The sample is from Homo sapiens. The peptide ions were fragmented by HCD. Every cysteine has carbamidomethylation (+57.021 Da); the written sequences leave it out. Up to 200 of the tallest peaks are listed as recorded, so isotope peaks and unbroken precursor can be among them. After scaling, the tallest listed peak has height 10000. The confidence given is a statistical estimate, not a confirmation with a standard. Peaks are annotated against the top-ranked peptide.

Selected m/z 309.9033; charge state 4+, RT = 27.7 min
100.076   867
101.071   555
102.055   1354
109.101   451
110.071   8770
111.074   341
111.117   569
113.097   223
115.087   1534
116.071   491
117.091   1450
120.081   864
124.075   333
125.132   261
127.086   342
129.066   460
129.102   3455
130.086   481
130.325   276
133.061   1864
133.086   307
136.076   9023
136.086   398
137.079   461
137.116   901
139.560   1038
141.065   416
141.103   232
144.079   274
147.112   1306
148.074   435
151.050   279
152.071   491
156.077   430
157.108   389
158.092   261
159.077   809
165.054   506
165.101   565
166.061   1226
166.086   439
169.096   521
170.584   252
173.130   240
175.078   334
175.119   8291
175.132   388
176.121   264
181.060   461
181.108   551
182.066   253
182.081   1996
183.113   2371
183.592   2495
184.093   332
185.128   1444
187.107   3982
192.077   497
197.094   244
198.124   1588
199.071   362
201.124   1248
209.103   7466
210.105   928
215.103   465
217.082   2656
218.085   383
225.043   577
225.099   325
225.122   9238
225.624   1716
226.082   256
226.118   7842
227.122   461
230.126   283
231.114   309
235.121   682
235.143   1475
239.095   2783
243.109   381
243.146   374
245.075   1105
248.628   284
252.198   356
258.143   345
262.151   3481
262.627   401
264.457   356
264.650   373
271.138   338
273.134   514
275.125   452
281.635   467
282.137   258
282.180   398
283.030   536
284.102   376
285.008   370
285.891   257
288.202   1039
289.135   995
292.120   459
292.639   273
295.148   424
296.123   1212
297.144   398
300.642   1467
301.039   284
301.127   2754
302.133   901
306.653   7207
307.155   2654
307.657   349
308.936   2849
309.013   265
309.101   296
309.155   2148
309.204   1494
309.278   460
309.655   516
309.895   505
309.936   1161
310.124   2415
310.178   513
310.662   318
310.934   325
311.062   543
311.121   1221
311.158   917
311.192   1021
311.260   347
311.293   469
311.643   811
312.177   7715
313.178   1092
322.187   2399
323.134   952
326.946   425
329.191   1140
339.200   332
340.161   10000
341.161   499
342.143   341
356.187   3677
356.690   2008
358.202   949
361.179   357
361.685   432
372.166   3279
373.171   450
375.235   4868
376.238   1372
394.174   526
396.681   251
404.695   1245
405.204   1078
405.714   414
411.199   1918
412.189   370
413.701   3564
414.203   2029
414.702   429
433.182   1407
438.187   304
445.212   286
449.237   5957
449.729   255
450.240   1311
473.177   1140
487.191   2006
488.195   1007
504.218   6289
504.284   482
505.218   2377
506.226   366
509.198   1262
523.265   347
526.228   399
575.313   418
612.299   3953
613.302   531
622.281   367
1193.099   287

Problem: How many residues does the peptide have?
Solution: 10 amino acid residues.

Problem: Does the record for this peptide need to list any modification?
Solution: No modifications to list.

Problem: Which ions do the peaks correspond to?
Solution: 101.07 = imm(Q), 110.07 = imm(H), 111.07 = imm(H) M+1, 136.08 = imm(Y), 137.08 = imm(Y) M+1, 157.11 = y1-H2O, 158.09 = y1-NH3, 175.12 = y1, 176.12 = y1 M+1, 187.11 = int(DV-CO), 198.12 = a2, 215.10 = int(DV), 225.12 = y3(2+), 225.62 = y3(2+) M+1, 226.12 = b2, 227.12 = b2 M+1, 243.11 = int(QN), 273.13 = int(YH-CO), 275.13 = int(HH), 295.15 = y2-NH3, 301.13 = int(YH), 302.13 = int(YH) M+1, 306.65 = y4(2+), 307.16 = y4(2+) M+1, 307.66 = y4(2+) M+2, 312.18 = y2, 313.18 = y2 M+1, 323.13 = b3-NH3, 340.16 = b3, 356.19 = y5(2+), 356.69 = y5(2+) M+1, 394.17 = b4-NH3, 404.70 = y6-H2O(2+), 411.20 = b4, 413.70 = y6(2+), 414.20 = y6(2+) M+1, 414.70 = y6(2+) M+2, 438.19 = int(YHH), 449.24 = y3, 450.24 = y3 M+1, 509.20 = b5-NH3, 526.23 = b5, 612.30 = y4, 613.30 = y4 M+1

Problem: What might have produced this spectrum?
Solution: PQNADVYHHR
Estimated confidence: 0.99

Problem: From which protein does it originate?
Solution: Mitochondrial import receptor subunit TOM70 (TOMM70, O94826), residues 398 to 407.

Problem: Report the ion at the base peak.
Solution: m/z 340.161 is assigned as b3, that is, the first 3 residues (PQN), charge 1+.

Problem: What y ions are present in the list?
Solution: y1, y2, y3, y4, y5 and y6.

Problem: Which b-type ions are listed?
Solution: b2, b3, b4 and b5.